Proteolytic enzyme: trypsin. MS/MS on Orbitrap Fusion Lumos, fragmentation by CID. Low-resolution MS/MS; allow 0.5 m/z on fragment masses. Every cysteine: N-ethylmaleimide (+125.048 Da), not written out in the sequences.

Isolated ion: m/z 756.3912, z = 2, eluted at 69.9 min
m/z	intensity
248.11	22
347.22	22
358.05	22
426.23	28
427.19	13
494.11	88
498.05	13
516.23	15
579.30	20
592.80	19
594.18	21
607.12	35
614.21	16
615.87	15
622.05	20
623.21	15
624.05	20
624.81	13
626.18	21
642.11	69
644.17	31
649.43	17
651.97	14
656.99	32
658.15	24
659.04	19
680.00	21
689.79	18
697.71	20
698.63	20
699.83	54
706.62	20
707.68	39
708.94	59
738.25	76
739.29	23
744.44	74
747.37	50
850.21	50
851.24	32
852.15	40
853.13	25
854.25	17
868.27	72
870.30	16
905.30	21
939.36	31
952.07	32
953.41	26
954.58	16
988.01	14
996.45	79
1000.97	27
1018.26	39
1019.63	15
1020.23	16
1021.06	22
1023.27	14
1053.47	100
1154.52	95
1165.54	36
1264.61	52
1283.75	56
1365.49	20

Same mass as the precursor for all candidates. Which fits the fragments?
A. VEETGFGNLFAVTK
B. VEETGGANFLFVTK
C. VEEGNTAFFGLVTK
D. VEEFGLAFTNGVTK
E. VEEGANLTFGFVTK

The answer is B.

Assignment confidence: 99%
What each peak is:
y2	248.11
y3	347.22
y4	494.11
y5	607.12
y7	868.27
y8	939.36
y9	996.45
y10	1053.47
y11	1154.52
y12	1283.75
y12^2	642.11
b3	358.05
b5	516.23
b7	644.17
b9	905.30
b10	1018.26
b11	1165.54
b12	1264.61
b13	1365.49
b5-H2O	498.05
b7-H2O	626.18
parent-H2O^2	747.37